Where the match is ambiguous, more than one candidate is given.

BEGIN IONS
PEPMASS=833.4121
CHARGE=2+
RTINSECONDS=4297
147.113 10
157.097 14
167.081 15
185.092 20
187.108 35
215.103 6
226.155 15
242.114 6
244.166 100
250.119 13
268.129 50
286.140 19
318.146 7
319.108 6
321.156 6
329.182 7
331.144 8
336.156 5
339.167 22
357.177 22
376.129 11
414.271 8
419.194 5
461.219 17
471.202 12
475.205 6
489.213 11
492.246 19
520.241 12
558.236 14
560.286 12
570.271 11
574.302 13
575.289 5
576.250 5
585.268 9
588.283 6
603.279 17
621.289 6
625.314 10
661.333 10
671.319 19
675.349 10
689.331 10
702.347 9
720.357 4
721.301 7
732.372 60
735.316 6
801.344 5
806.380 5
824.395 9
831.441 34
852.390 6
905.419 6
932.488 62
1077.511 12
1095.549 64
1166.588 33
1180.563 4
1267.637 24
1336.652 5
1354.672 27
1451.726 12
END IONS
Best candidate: DVPSTAYTVGTC[Carbamidomethyl]GIPK 99%
Monoisotopic mass: 1664.8080 Da
Share of listed intensity explained: 70%
Bonds covered: 13 of 15
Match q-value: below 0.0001
Protein match: Uncharacterized protein (g.10004, A0A1B6F503)
Protein positions: 32-47
Order taken from the database: D1-V2, G13-I14
Fragment ions: 147.11 y1 | 244.17 y2 | 414.27 y4 | 574.30 y5 | 675.35 y6 | 732.37 y7 | 831.44 y8 | 932.49 y9 | 1095.55 y10 | 1166.59 y11 | 1267.64 y12 | 1354.67 y13 | 1451.73 y14 | 215.10 b2 | 226.16 y2-H2O | 575.29 y11-NH3²⁺ | 625.31 y12-H2O²⁺ | 1336.65 y13-H2O | 187.11 a2 | 157.10 int(VG) | 167.08 int(PS-H2O) | 185.09 int(PS) | 268.13 int(PST-H2O) | 286.14 int(PST) | 318.15 int(TAY-H2O) | 319.11 int(GTC[Carbamidomethyl]) | 331.14 int(C[Carbamidomethyl]GI) | 336.16 int(TAY) | 357.18 int(PSTA) | 376.13 int(GTC[Carbamidomethyl]G) | 520.24 int(PSTAY) | 621.29 int(PSTAYT)

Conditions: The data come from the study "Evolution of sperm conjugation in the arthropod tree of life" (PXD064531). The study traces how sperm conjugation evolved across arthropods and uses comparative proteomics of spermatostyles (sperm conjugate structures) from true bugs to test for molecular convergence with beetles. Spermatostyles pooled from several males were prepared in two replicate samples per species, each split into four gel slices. The protein sample was treated with trypsin for digestion. For these measurements the instrument was Orbitrap Fusion Lumos.